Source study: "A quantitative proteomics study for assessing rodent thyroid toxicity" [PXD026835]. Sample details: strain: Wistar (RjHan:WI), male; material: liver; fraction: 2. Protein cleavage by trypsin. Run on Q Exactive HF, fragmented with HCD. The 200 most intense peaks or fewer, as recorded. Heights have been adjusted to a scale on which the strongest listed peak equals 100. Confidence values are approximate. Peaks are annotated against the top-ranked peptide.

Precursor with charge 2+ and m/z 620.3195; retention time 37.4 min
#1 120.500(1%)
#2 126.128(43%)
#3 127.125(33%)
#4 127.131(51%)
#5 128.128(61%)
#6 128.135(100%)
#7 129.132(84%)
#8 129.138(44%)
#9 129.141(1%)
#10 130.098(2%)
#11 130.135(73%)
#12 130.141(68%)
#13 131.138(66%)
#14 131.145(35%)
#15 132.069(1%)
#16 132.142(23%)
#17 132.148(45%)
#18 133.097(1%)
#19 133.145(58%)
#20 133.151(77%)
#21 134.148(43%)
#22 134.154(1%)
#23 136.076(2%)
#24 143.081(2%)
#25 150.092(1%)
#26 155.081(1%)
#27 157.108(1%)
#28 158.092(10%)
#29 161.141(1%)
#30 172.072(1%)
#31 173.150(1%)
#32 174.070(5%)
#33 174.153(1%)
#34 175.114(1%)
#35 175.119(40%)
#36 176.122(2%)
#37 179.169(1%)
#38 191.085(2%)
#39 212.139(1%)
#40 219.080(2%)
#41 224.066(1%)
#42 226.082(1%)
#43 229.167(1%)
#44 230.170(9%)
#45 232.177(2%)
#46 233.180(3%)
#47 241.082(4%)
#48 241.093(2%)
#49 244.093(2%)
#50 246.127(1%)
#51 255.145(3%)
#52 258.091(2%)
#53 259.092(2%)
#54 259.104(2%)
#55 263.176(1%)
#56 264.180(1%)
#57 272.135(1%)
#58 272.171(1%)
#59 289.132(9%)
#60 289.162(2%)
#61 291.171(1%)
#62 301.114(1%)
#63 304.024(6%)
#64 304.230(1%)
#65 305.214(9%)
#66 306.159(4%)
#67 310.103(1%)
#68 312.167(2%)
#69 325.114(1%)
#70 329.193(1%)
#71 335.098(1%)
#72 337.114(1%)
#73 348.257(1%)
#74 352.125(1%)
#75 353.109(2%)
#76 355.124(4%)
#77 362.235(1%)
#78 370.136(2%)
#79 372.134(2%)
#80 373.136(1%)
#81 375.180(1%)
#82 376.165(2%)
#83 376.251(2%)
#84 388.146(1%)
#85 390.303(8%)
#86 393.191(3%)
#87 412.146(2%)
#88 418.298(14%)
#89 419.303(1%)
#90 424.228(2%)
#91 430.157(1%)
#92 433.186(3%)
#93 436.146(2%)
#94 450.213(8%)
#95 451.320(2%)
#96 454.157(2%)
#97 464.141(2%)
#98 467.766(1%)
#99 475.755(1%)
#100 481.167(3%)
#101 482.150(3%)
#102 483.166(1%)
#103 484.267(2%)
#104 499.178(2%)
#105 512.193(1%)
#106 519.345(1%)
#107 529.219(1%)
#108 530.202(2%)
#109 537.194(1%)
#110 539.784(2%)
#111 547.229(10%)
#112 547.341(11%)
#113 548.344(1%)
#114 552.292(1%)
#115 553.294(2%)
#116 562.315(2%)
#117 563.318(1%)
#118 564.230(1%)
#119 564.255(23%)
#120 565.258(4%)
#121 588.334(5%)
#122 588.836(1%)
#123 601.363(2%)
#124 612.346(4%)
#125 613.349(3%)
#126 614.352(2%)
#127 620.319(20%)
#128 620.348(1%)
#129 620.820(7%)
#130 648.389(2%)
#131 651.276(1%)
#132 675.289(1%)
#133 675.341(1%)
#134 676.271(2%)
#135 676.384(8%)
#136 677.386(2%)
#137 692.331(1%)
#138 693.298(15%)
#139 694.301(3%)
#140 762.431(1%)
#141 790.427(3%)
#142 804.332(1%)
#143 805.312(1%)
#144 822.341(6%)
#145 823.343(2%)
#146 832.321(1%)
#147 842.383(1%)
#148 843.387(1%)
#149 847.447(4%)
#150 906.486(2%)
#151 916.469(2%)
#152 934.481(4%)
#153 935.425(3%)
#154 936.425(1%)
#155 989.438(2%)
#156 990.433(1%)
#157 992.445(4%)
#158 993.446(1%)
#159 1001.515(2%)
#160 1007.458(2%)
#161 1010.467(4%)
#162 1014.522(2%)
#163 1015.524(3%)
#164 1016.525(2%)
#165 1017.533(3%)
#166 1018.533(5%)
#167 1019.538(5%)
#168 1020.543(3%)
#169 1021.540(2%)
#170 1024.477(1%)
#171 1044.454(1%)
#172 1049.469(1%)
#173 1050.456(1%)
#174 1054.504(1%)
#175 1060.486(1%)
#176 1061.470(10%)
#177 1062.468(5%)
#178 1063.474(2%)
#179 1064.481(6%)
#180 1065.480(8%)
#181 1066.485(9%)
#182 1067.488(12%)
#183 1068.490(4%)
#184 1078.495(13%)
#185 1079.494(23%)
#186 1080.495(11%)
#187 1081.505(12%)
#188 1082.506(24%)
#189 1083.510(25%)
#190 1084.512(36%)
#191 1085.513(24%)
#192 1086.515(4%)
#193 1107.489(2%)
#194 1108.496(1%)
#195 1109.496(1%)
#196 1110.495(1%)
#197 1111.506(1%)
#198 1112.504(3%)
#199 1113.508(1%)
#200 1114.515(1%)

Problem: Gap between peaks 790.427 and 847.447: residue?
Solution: Between the peaks lies a gap of 57.020, matching glycine (G), for which the residue mass is 57.021.

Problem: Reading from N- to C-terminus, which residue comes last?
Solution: Arginine (R)

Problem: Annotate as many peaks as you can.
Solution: 175.119 is y1, 306.159 is y2, 393.191 is y3, 450.213 is y4, 564.255 is y5, 693.298 is y6, 822.341 is y7, 418.298 is b1, 547.341 is b2, 676.384 is b3, 790.427 is b4, 847.447 is b5, 934.481 is b6, 157.108 is y1-H2O, 158.092 is y1-NH3, 289.132 is y2-NH3, 375.180 is y3-H2O, 376.165 is y3-NH3, 433.186 is y4-NH3, 547.229 is y5-NH3, 675.289 is y6-H2O, 676.271 is y6-NH3, 804.332 is y7-H2O, 805.312 is y7-NH3, 916.469 is b6-H2O, 390.303 is a1, 519.345 is a2, 648.389 is a3, 762.431 is a4, 906.486 is a6, 620.319 is prec++, 241.093 is internal NGS-H2O, 259.104 is internal NGS, 301.114 is internal ENG, 355.124 is internal EEN-H2O, 373.136 is internal EEN, 388.146 is internal ENGS, 430.157 is internal EENG, 305.214 is cleaved tag, 126.128 is tag reporter, 127.125 is tag reporter, 127.131 is tag reporter, 128.128 is tag reporter, 128.135 is tag reporter, 129.132 is tag reporter, 129.138 is tag reporter, 129.141 is tag reporter, 130.135 is tag reporter, 130.141 is tag reporter, 131.138 is tag reporter, 131.145 is tag reporter, 132.142 is tag reporter, 132.148 is tag reporter, 133.145 is tag reporter, 133.151 is tag reporter, 134.148 is tag reporter, 134.154 is tag reporter, 176.122 is y1 iso1, 419.303 is b1 iso1, 548.344 is b2 iso1, 565.258 is y5 iso1, 620.820 is prec++ iso1, 677.386 is b3 iso1, 694.301 is y6 iso1, 823.343 is y7 iso1

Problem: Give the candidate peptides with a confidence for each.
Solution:
- [TMTpro]-IEENGSMR (very strong)

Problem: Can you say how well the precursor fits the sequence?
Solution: The m/z calculates to 620.3198, so the error is -0.4 ppm.

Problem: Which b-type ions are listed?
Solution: b1, b2, b3, b4, b5 and b6.

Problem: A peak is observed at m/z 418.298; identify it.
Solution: mz=418.298; ion=b1; description=the first residue (I), charge 1+

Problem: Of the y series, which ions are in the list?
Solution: y1, y2, y3, y4, y5, y6 and y7.